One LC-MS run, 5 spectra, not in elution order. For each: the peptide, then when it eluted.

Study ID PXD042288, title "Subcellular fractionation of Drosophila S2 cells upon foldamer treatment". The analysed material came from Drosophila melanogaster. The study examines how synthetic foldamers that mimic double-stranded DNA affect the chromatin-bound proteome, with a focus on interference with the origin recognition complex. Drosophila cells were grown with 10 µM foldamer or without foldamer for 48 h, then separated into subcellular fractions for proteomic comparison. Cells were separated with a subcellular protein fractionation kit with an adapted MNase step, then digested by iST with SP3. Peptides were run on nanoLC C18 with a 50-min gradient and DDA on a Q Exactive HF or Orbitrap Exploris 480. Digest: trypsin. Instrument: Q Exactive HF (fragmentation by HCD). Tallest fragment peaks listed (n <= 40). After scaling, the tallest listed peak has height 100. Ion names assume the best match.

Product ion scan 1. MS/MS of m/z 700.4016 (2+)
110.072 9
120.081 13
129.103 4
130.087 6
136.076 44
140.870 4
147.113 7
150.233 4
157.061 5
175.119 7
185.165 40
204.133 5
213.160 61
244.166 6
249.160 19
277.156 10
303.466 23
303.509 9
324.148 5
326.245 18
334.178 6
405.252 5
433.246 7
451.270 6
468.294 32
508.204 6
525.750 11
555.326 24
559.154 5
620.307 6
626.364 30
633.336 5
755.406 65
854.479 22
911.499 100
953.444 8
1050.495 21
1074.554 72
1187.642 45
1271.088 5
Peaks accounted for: 136.076 [immonium Y], 175.119 [y1], 185.165 [a2], 213.160 [b2], 249.160 [int LY-CO], 277.156 [int LY], 326.245 [b3], 334.178 [int LYG], 433.246 [int VLYG], 451.270 [y4-NH3], 468.294 [y4], 555.326 [y5], 626.364 [y6], 755.406 [y7], 854.479 [y8], 911.499 [y9], 1074.554 [y10], 1187.642 [y11]
Top hit: LVLYGVEASPPVR, 0.99
tR = 50.4 min

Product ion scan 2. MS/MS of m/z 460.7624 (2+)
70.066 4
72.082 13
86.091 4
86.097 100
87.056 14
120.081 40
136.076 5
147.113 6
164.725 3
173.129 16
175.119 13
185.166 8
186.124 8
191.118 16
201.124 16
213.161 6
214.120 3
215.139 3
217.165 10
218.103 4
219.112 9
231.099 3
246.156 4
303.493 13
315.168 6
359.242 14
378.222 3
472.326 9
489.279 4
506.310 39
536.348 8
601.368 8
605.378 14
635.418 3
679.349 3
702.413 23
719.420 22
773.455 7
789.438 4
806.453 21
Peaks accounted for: 86.097 [immonium L/I], 120.081 [immonium F], 175.119 [y1], 191.118 [a2], 219.112 [b2], 231.099 [int TE], 359.242 [y3], 378.222 [y7-H2O++], 472.326 [y4], 601.368 [y5], 702.413 [y6], 773.455 [y7]
Top hit: FATELAIR, 0.99
tR = 42.3 min

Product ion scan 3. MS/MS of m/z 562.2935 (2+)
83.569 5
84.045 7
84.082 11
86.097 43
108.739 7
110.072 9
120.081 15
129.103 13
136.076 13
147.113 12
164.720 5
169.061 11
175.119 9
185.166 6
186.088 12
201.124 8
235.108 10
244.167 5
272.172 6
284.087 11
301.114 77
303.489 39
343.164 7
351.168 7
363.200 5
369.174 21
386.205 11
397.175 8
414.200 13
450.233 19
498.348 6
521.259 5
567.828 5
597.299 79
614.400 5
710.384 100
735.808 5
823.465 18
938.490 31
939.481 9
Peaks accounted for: 86.097 [immonium L/I], 120.081 [immonium F], 169.061 [b2-NH3], 175.119 [y1], 186.088 [b2], 235.108 [int FS], 284.087 [b3-NH3], 301.114 [b3], 343.164 [int NDI], 363.200 [y3], 386.205 [a4], 397.175 [b4-NH3], 414.200 [b4], 450.233 [y4], 597.299 [y5], 710.384 [y6], 823.465 [y7], 938.490 [y8]
Top hit: ANDIIFSTSR, 0.99
tR = 40.8 min

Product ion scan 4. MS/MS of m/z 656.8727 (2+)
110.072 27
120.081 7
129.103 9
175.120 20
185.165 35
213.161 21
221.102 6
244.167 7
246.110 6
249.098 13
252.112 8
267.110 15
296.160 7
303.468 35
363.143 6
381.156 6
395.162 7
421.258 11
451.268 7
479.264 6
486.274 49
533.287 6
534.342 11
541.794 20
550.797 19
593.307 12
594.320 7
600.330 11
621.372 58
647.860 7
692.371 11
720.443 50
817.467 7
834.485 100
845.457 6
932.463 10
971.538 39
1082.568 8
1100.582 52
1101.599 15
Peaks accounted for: 110.072 [immonium H], 120.081 [immonium F], 175.120 [y1], 185.165 [a2], 213.161 [b2], 249.098 [int EH-H2O], 252.112 [int HN], 267.110 [int EH], 363.143 [int EHN-H2O], 381.156 [int EHN], 421.258 [y3], 451.268 [a4], 479.264 [b4], 486.274 [y8++], 534.342 [y4], 541.794 [y9-H2O++], 550.797 [y9++], 593.307 [b5], 600.330 [y10++], 621.372 [y5], 647.860 [parent-H2O++], 692.371 [b6], 720.443 [y6], 817.467 [y7-NH3], 834.485 [y7], 971.538 [y8], 1082.568 [y9-H2O], 1100.582 [y9]
Top hit: LVEHNVSIFVR, 0.99
tR = 40.5 min

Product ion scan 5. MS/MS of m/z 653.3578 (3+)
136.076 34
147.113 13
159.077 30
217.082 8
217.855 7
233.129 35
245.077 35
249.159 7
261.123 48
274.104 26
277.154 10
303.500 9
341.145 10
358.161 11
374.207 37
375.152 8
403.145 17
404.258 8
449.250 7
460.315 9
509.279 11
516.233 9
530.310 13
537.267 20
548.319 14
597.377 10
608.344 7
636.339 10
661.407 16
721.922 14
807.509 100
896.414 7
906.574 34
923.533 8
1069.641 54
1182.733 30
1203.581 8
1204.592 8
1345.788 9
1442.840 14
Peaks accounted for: 136.076 [immonium Y], 147.113 [y1], 159.077 [b2], 217.082 [int DE-CO], 233.129 [int PY-CO], 245.077 [int DE], 249.159 [int YL-CO], 261.123 [int PY], 274.104 [b3], 277.154 [int YL], 358.161 [int DEL], 374.207 [int LPY], 375.152 [a4], 403.145 [b4], 404.258 [y7++], 449.250 [int PLHT], 460.315 [y4], 516.233 [b5], 537.267 [int PYLY], 548.319 [int PLHTV], 597.377 [y5], 636.339 [int PYLYV], 661.407 [int PLHTVI], 721.922 [y12++], 807.509 [y7], 906.574 [y8], 1069.641 [y9], 1182.733 [y10], 1345.788 [y11], 1442.840 [y12]
Top hit: SADELPYLYVPLHTVIK, 0.99
tR = 59.9 min